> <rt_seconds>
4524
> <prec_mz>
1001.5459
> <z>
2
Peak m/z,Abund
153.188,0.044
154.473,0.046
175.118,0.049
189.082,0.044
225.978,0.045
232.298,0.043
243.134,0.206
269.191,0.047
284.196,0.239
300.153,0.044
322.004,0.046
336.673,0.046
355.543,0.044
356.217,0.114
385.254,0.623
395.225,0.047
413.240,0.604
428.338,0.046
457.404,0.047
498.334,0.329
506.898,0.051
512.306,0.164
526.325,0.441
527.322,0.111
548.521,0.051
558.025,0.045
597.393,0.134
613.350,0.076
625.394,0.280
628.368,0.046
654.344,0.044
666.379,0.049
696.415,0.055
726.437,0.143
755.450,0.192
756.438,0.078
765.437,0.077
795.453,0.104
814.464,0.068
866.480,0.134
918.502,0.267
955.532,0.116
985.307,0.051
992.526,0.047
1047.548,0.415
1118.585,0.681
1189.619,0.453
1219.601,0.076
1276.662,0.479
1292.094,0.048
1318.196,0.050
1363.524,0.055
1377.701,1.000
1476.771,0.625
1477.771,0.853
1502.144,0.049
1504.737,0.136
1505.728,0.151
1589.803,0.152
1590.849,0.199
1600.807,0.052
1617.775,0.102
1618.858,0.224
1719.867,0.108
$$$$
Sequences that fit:
* GLLEIVTSAAEYEQLPIR, probability 99%
Formula: C90H148N22O29
Theoretical neutral mass: 2001.0783 Da
Share of listed intensity explained: 76%
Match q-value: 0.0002
Precursor neutral mass: 2001.077 Da
Marked peaks: 175.118 -> y1 | 385.254 -> y3 | 498.334 -> y4 | 755.450 -> y6 | 918.502 -> y7 | 1047.548 -> y8 | 1118.585 -> y9 | 1189.619 -> y10 | 1276.662 -> y11 | 1377.701 -> y12 | 1476.771 -> y13 | 284.196 -> b3 | 413.240 -> b4 | 526.325 -> b5 | 625.394 -> b6 | 726.437 -> b7 | 955.532 -> b10 | 1504.737 -> b14 | 395.225 -> b4-H2O | 795.453 -> b8-H2O | 1600.807 -> b15-NH3 | 597.393 -> a6 | 992.526 -> parent-H2O++ | 243.134 -> internal LE | 356.217 -> internal LLE | 1477.771 -> y13 iso1 | 1505.728 -> b14 iso1

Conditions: The sample analysed here came from Schizosaccharomyces pombe. The study asks which proteins associate with the essential fission yeast G-patch protein Cwf28, to place it within the spliceosome. Native Cwf28-containing complexes were isolated by tandem affinity purification from a TAP-tagged strain and identified by LC-MS/MS. Two biological replicates were each measured in technical duplicate, with no control pulldown. Conditions of this sample: strain: h- cwf28-TAP::KanMX4; genotype: Cwf28 C-terminally TAP-tagged; material: tandem affinity purification eluate from cells; treatment: bait: Cwf28-TAP; medium: YE + 5S, 32 °C; extract: tandem affinity purification, tryptic digest. Digestion of the proteins employed trypsin. The mass spectrometer used was LTQ Orbitrap Elite, with HCD as the fragmentation method.